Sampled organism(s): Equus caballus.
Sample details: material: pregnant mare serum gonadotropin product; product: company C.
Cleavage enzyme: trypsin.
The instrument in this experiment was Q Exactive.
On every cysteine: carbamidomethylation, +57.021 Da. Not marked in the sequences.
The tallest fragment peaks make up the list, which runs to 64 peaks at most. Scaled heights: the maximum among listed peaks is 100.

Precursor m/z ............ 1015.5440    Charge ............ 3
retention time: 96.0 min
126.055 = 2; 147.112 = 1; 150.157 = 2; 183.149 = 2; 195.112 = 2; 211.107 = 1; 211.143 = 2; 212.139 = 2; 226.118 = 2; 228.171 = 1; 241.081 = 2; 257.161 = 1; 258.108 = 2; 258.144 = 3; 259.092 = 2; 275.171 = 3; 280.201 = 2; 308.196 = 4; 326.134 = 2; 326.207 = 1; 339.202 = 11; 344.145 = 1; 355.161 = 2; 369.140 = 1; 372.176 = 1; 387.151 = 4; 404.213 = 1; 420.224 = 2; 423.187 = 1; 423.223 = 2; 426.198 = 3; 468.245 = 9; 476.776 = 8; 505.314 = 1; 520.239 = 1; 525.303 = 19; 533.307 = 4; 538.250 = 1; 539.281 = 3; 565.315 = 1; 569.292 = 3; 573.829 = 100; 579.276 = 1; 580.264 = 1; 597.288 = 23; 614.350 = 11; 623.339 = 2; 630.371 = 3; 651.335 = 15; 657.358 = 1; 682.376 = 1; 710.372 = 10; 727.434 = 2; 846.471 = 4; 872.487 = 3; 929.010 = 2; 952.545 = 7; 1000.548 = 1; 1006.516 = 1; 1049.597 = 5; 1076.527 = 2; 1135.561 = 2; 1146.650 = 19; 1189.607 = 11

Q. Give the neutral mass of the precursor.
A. The value is 3043.610 Da, the product of (m/z − 1.00728) and 3.

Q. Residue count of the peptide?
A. The peptide has 27 residues.

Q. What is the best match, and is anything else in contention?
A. EVDPPLPQEAIPLQEELPPPQLPLEQK
Match probability: 99%

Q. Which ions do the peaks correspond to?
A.
y1 +K: 147.112
y2 +Q: 275.171
y3 +E: 404.213
y5 +PL: 614.350
y6 +L: 727.434
y8 +PQ: 952.545
y8(2+): 476.776
y9 +P: 1049.597
y9(2+): 525.303
y10 +P: 1146.650
y10(2+): 573.829
y11(2+) +L: 630.371
b3 +EVD: 344.145
b5 +PP: 538.250
b6 +L: 651.335
b10: 1076.527
b11 +I: 1189.607
y2-H2O: 257.161
y2-NH3: 258.144
y10-NH3(2+): 565.315
b2-H2O: 211.107
b3-H2O: 326.134
b4-H2O: 423.187
b5-H2O: 520.239
a6: 623.339
internal PL-CO: 183.149
internal PP: 195.112
internal PL: 211.143
internal PQ: 226.118
internal EE-H2O: 241.081
internal QE: 258.108
internal EE: 259.092
internal PPL: 308.196
internal LPQ: 339.202
internal PQE: 355.161
internal QEE-H2O: 369.140
internal EEL: 372.176
internal QEE: 387.151
internal PPPQ: 420.224
internal DPPL: 423.223
internal PQEA: 426.198
internal LPQE: 468.245
internal PPLPQ: 533.307
internal PQEAI: 539.281
internal PLQEE: 597.288
internal PLQEEL: 710.372